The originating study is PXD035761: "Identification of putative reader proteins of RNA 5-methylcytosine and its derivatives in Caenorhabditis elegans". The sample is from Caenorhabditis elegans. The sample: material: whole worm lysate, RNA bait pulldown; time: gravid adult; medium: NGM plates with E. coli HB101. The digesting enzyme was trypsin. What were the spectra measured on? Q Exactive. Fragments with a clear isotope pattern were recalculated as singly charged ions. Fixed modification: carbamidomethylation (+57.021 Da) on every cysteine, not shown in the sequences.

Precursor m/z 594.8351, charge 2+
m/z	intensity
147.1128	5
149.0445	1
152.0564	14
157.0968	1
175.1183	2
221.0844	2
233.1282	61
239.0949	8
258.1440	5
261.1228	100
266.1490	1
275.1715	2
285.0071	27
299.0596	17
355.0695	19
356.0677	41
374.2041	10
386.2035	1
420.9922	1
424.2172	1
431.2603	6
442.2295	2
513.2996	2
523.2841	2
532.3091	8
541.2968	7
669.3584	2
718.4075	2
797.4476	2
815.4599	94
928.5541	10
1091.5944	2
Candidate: PYIPSVTGVQK - 99%
Mods: none | Elemental formula: C55H89N13O16 | Monoisotopic mass: 1187.6550 Da | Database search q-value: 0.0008 | Neutral mass: 1187.656 Da | Order taken from the database: S5-V6, G8-V9
Interpreted peaks: y1 = 147.1128; internal GV = 157.0968; a2 = 233.1282; y2-NH3 = 258.1440; b2 = 261.1228; y2 = 275.1715; b3 = 374.2041; internal TGVQ = 386.2035; y4 = 431.2603; internal PSVTG = 442.2295; y5 = 532.3091; internal PSVTGV = 541.2968; y7 = 718.4075; y8-H2O = 797.4476; y8 = 815.4599; y9 = 928.5541; y10 = 1091.5944